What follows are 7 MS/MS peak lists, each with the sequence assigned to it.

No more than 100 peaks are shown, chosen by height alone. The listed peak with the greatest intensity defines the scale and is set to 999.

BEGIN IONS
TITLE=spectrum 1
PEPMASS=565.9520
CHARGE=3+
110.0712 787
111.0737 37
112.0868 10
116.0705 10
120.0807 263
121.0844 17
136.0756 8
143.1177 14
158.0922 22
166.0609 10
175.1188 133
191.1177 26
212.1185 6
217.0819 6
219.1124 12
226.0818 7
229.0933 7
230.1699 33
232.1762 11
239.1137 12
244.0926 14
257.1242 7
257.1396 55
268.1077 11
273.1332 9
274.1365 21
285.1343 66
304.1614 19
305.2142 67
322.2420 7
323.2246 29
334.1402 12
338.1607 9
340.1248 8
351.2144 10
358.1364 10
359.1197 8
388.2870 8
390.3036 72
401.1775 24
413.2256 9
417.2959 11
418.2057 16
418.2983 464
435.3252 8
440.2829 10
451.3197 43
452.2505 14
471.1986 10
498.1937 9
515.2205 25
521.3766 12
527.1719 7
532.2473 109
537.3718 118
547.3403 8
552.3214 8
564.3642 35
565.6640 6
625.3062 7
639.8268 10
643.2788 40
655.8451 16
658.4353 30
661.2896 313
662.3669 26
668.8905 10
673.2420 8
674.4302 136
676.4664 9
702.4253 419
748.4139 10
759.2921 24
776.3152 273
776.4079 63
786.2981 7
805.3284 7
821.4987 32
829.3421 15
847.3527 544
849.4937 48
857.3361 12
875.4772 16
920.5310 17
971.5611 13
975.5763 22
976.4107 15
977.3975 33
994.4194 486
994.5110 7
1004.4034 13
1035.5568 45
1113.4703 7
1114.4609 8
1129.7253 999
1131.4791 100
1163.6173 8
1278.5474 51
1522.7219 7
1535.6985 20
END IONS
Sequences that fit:
#1 [TMTpro]-LFHFADENNER | 0.99
Peak identities:
ion	m/z
y1 +R	175.1188
y2 +E	304.1614
y3 +N	418.2057
y4 +N	532.2473
y5 +E	661.2896
y6 +D	776.3152
y7 +A	847.3527
y8 +F	994.4194
y9 +H	1131.4791
y10 +F	1278.5474
b1 +[TMTpro]-L	418.2983
b3 +FH	702.4253
b4 +F	849.4937
b5 +A	920.5310
b6 +D	1035.5568
b8++ +EN	639.8268
y1-NH3	158.0922
y3-NH3	401.1775
y4-NH3	515.2205
y5-H2O	643.2788
y6-NH3	759.2921
y7-H2O	829.3421
y8-H2O	976.4107
y8-NH3	977.3975
y9-H2O	1113.4703
y9-NH3	1114.4609
a1	390.3036
a2	537.3718
a3	674.4302
a4	821.4987
int. FA-CO	191.1177
int. FA	219.1124
int. EN-H2O	226.0818
int. NN	229.0933
int. EN	244.0926
int. FH-CO	257.1396
int. FH	285.1343
int. FAD	334.1402
int. ENN-H2O	340.1248
int. ENN	358.1364
int. DEN	359.1197
int. HFAD	471.1986
H immonium	110.0712
R-NH3 immonium	112.0868
F immonium	120.0807
intact tag	305.2142
H immonium isotope	111.0737
F immonium isotope	121.0844

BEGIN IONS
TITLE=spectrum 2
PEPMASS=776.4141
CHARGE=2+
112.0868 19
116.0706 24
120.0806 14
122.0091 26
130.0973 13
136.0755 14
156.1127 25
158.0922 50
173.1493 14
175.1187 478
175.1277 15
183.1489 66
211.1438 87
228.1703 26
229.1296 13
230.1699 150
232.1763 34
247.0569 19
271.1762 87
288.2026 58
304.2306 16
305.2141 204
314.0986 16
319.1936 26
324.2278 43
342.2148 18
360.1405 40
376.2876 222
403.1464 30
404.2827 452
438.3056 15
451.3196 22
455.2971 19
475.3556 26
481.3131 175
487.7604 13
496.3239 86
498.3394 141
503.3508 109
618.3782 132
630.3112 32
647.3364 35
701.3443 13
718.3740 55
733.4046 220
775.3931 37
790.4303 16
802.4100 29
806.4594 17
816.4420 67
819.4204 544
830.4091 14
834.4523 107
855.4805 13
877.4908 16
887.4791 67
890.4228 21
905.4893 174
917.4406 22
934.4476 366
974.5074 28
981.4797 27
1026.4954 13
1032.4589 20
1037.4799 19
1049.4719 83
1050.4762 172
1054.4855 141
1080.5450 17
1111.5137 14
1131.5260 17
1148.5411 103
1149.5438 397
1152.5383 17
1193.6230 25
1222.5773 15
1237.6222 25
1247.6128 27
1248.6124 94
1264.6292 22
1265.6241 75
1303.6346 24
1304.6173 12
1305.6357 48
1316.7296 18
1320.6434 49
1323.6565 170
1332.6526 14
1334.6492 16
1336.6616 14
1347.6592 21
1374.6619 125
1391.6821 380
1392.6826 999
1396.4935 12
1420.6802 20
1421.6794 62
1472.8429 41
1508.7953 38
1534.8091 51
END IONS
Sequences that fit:
#1 [+304.2071]-VVDDTAC[+45.9877]PLLR | 0.90
Peak identities:
ion	m/z
y1 +R	175.1187
y2 +L	288.2026
y4 +PL	498.3394
y5 +C[+45.9877]	647.3364
y6 +A	718.3740
y7 +T	819.4204
y8 +D	934.4476
y9 +D	1049.4719
y10 +V	1148.5411
b1 +[+304.2071]-V	404.2827
b2 +V	503.3508
b3 +D	618.3782
b4 +D	733.4046
b5 +T	834.4523
b6 +A	905.4893
b7 +C[+45.9877]	1054.4855
b9 +PL	1264.6292
y1-NH3	158.0922
y2-NH3	271.1762
y4-NH3	481.3131
y5-NH3	630.3112
y6-NH3	701.3443
y10-NH3	1131.5260
b5-H2O	816.4420
b6-H2O	887.4791
a1	376.2876
a2	475.3556
a5	806.4594
a6	877.4908
a7	1026.4954
int. PL-CO	183.1489
int. PL	211.1438
int. C[+45.9877]P	247.0569
int. PLL	324.2278
int. C[+45.9877]PL	360.1405
int. DDTA	403.1464
R-NH3 immonium	112.0868
intact tag	305.2141

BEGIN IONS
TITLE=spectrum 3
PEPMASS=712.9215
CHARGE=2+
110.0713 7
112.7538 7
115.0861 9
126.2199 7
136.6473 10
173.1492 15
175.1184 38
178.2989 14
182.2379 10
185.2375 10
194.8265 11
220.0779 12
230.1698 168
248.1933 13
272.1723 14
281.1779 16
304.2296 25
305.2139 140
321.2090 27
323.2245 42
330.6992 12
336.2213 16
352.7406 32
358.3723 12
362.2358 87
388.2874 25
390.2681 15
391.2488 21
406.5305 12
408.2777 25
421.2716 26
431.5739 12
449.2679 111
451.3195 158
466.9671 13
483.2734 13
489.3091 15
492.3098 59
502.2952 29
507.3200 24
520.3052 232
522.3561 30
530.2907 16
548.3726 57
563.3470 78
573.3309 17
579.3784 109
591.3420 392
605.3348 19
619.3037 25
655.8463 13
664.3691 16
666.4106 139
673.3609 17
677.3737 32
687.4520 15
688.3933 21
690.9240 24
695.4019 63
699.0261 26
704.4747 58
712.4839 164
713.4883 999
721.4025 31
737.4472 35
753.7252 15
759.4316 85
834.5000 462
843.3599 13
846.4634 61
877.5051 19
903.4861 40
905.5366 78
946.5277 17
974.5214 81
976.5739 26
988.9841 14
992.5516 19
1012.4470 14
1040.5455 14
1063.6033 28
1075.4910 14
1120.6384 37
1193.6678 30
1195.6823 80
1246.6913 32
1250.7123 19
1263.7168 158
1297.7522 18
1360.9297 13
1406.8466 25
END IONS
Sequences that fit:
#1 [TMTpro]-GSAAPASGAK[TMTpro] | 0.99
Peak identities:
ion	m/z
y1 +K[TMTpro]	451.3195
y2 +A	522.3561
y3 +G	579.3784
y4 +S	666.4106
y5 +A	737.4472
y6 +P	834.5000
y7 +A	905.5366
y8 +A	976.5739
y9 +S	1063.6033
b1 +[TMTpro]-G	362.2358
b2 +S	449.2679
b3 +A	520.3052
b4 +A	591.3420
b5 +P	688.3933
b6 +A	759.4316
b7 +S	846.4634
b8 +G	903.4861
b9 +A	974.5214
b3-H2O	502.2952
b4-H2O	573.3309
a2	421.2716
a3	492.3098
a4	563.3470
a9	946.5277
intact tag	305.2139

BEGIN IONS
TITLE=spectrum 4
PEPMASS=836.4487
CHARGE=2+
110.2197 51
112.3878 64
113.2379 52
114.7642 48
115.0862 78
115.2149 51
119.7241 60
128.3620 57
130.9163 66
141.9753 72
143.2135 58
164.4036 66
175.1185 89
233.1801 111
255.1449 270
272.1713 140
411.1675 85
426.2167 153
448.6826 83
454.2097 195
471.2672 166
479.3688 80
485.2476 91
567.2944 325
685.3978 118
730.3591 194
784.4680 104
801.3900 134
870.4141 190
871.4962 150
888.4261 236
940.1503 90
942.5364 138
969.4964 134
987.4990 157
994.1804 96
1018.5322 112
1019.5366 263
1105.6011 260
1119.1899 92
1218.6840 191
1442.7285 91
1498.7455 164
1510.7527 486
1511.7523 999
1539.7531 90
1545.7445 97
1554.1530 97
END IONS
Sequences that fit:
#1 [+304.2071]-C[+45.9877]LYASVLTAQPR | 0.90
Peak identities:
ion	m/z
y1 +R	175.1185
y2 +P	272.1713
y4 +AQ	471.2672
y6 +LT	685.3978
y7 +V	784.4680
y8 +S	871.4962
y9 +A	942.5364
y10 +Y	1105.6011
y11 +L	1218.6840
b1 +[+304.2071]-C[+45.9877]	454.2097
b2 +L	567.2944
b3 +Y	730.3591
b4 +A	801.3900
b5 +S	888.4261
b6 +V	987.4990
y2-NH3	255.1449
b5-H2O	870.4141
a1	426.2167

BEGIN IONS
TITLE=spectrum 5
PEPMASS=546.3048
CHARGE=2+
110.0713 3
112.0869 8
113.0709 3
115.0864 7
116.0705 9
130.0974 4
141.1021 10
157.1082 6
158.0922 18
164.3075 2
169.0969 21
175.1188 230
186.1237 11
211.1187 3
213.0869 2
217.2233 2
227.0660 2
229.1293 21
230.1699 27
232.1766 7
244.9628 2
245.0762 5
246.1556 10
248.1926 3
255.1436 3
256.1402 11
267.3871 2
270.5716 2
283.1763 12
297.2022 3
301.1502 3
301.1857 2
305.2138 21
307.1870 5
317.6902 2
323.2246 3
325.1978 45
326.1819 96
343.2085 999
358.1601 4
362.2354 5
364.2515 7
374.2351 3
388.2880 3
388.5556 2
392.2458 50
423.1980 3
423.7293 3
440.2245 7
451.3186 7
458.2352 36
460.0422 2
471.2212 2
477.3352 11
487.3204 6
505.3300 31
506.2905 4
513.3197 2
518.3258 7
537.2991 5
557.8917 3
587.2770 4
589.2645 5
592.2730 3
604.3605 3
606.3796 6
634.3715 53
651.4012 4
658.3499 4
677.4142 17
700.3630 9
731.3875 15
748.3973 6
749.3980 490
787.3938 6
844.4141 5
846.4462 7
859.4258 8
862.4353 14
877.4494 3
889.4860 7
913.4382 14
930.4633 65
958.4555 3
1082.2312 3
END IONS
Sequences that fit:
#1 [TMTpro]-SIEDPAR | 0.95
Peak identities:
ion	m/z
y1 +R	175.1188
y2 +A	246.1556
y3 +P	343.2085
y4 +D	458.2352
y5 +E	587.2770
y6 +I	700.3630
b1 +[TMTpro]-S	392.2458
b2 +I	505.3300
b3 +E	634.3715
b4 +D	749.3980
b5 +P	846.4462
y1-H2O	157.1082
y1-NH3	158.0922
y2-NH3	229.1293
y3-H2O	325.1978
y3-NH3	326.1819
y4-H2O	440.2245
b2-H2O	487.3204
b4-H2O	731.3875
a1	364.2515
a2	477.3352
a3	606.3796
prec-H2O++	537.2991
int. PA-CO	141.1021
int. PA	169.0969
int. DP	213.0869
int. ED-H2O	227.0660
int. ED	245.0762
int. IED	358.1601
R-NH3 immonium	112.0869
intact tag	305.2138

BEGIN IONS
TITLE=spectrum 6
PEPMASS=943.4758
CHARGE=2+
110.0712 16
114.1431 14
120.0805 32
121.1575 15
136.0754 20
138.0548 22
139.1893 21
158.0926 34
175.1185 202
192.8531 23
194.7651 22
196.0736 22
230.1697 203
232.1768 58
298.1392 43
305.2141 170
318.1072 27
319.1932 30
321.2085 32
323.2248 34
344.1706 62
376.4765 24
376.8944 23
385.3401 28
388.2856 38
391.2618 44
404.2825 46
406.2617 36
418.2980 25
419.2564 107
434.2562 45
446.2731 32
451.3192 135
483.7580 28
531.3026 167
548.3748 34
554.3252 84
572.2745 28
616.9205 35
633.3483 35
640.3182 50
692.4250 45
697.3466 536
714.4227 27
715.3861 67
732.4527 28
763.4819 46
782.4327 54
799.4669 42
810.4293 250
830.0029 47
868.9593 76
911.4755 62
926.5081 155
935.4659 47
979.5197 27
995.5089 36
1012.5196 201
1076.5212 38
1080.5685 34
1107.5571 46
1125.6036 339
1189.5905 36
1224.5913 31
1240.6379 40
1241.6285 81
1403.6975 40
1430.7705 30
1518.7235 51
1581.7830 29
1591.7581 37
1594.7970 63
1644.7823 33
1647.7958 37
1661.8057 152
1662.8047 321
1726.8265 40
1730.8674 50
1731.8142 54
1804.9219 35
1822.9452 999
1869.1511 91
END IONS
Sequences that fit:
#1 [TMTpro]-NYDIPAEM[Oxidation]TGLWR | 0.99
Peak identities:
ion	m/z
y1 +R	175.1185
y4 +GLW	531.3026
y9	1076.5212
y10 +I	1189.5905
b1 +[TMTpro]-N	419.2564
b3 +YD	697.3466
b4 +I	810.4293
b7 +PAE	1107.5571
y1-NH3	158.0926
y2-NH3	344.1706
y6-CH4SO	715.3861
y9-CH4SO	1012.5196
y10-CH4SO	1125.6036
y12-CH4SO	1403.6975
a1	391.2618
a2	554.3252
a4	782.4327
prec-CH4SO++	911.4755
int. PAE	298.1392
Y immonium	136.0754
intact tag	305.2141

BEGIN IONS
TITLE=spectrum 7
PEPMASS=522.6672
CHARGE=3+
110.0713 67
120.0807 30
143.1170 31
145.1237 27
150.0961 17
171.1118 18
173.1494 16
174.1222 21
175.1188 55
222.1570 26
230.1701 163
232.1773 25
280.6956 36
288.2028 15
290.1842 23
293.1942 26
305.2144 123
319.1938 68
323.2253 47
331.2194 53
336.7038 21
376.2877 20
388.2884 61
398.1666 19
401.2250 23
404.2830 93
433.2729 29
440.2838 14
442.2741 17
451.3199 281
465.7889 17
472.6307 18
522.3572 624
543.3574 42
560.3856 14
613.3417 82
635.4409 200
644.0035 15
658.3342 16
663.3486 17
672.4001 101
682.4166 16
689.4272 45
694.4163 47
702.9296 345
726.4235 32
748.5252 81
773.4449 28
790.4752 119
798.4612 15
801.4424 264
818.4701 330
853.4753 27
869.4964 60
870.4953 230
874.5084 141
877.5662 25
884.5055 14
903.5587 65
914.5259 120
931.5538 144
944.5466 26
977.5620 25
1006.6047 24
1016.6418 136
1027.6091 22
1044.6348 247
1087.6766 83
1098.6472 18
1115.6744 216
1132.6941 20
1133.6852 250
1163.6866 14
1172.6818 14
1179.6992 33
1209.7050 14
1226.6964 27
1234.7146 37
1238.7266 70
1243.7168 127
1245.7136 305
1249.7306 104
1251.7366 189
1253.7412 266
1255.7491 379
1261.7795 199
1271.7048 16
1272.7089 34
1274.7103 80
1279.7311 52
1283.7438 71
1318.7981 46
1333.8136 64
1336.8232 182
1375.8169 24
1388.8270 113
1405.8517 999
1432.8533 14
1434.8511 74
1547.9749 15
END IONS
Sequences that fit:
#1 [TMTpro]-VREEILAK[TMTpro] | 0.99
Peak identities:
ion	m/z
y1 +K[TMTpro]	451.3199
y3 +LA	635.4409
y4 +I	748.5252
y5 +E	877.5662
y5+++	293.1942
y6 +E	1006.6047
b1 +[TMTpro]-V	404.2830
b2 +R	560.3856
b2++	280.6956
b3 +E	689.4272
b4 +E	818.4701
b5 +I	931.5538
b6 +L	1044.6348
b7 +A	1115.6744
b2-NH3	543.3574
b3-NH3	672.4001
b3-NH3++	336.7038
b4-NH3	801.4424
b4-NH3++	401.2250
b5-NH3	914.5259
b6-NH3	1027.6091
b7-NH3	1098.6472
a1	376.2877
a4	790.4752
a5	903.5587
a6	1016.6418
a7	1087.6766
intact tag	305.2144

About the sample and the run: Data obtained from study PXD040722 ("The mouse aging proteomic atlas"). Taxon: Mus musculus. Proteins were proteolysed with trypsin. Mass spectrometer: Orbitrap Fusion Lumos.